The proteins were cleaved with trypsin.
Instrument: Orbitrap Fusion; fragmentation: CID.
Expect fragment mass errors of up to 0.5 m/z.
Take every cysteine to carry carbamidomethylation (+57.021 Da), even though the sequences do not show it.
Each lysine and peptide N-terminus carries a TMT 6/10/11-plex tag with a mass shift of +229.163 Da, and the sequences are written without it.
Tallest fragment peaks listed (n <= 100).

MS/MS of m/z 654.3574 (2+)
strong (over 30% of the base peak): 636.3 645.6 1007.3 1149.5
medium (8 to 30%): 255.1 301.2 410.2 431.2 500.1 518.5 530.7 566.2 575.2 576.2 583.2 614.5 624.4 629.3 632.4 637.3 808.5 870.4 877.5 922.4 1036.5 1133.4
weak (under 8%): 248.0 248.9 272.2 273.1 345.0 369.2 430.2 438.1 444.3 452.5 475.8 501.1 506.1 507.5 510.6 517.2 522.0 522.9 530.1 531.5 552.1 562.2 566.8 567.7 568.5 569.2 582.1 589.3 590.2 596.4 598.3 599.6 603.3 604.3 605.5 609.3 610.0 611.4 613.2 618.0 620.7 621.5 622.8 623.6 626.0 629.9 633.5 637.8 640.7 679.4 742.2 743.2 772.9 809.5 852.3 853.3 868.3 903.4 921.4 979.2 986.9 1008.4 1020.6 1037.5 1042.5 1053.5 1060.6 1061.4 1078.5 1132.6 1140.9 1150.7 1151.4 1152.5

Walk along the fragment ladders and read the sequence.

The precursor has m/z 654.3574 and charge 2+, which gives a neutral mass of 1306.700 Da.

The y ladder begins at 19.018 (water plus a proton) and is read from the C-terminus:
y2 272.2: +253.2 = a gap consistent with P + R
y4 500.1: +227.9 = a gap consistent with D + L/I, or E + V, or M + P, or N + N
y5 629.3: +129.2 = E
y6 742.2: +112.9 = L/I
y7 870.4: +128.2 = Q
y8 1007.3: +136.9 = H
How far from the last y ion to MH+? 300.4 = A with the terminal +229.16

b series read N-terminus first; origin at a proton (1.007):
b1 301.2: +300.2 = A with the terminal +229.16
b2 438.1: +136.9 = H
b3 566.2: +128.1 = Q
b4 679.4: +113.2 = L/I
b5 808.5: +129.1 = E
b6 922.4: +113.9 = N
b7 1036.5: +114.1 = N
b8 1133.4: +96.9 = P
Subtract the last b ion from the whole peptide (MH+, less water): 156.3 = R

With a calculated mass of 1306.694 Da, AHQIENNPR is the matched peptide. The ladders do not distinguish L from I.

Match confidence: 99%
Annotation:
  645.6 precursor-H2O²⁺
  1007.3 y8
  500.1 y4
  808.5 b5
  870.4 y7
  1036.5 b7
  566.2 b3
  922.4 b6
  255.1 y2-NH3
  301.2 b1
  1133.4 b8
  410.2 a2
  629.3 y5
  809.5 b5 M+1
  742.2 y6
  501.1 y4 M+1
  273.1 a1
  743.2 y6 M+1
  679.4 b4
  1037.5 b7 M+1
  438.1 b2
  852.3 y7-H2O
  272.2 y2